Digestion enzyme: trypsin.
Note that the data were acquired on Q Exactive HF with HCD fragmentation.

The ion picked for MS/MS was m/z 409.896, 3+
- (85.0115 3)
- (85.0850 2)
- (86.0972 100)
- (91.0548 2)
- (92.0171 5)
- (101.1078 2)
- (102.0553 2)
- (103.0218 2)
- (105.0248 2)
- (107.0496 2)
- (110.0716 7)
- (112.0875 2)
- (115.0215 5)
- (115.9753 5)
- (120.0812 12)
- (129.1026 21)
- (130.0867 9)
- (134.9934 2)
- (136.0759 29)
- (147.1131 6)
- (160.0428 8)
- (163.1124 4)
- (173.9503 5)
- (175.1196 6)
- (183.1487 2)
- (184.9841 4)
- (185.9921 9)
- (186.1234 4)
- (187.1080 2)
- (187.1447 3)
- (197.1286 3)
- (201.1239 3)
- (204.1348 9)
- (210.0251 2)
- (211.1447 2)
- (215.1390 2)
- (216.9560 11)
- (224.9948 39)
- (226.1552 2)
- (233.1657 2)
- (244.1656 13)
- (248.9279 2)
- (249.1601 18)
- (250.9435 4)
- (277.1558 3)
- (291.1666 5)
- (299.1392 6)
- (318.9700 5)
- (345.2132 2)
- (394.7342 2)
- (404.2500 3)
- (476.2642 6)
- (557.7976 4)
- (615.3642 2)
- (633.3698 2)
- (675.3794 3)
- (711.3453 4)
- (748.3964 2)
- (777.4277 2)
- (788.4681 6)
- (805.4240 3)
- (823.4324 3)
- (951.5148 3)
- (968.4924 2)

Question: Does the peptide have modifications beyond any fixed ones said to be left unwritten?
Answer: No, none.

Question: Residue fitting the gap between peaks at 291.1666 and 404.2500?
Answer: The distance between the peaks is 113.0834, which fits the residue mass of leucine or isoleucine (L/I), 113.0841.

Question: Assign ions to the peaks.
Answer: 147.1131: y1 +K | 204.1348: y2 +G | 291.1666: y3 +S | 404.2500: y4 +L | 675.3794: y6 +RD | 788.4681: y7 +L | 394.7342: y7^2 | 951.5148: y8 +Y | 476.2642: y8^2 | 557.7976: y9^2 +Y | 277.1558: b2 +LY | 129.1026: y1-H2O | 130.0867: y1-NH3 | 186.1234: y2-H2O | 187.1080: y2-NH3 | 249.1601: a2 | 201.1239: internal LS | 86.0972: Imm-L/I | 101.1078: Imm-K | 112.0875: Imm-R-NH3 | 136.0759: Imm-Y

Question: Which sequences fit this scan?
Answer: LYYLRDLSGK [near certain]

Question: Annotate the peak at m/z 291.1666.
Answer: Ion: y3. m/z: 291.1666. Corresponds to the last 3 residues (SGK), charge 1+.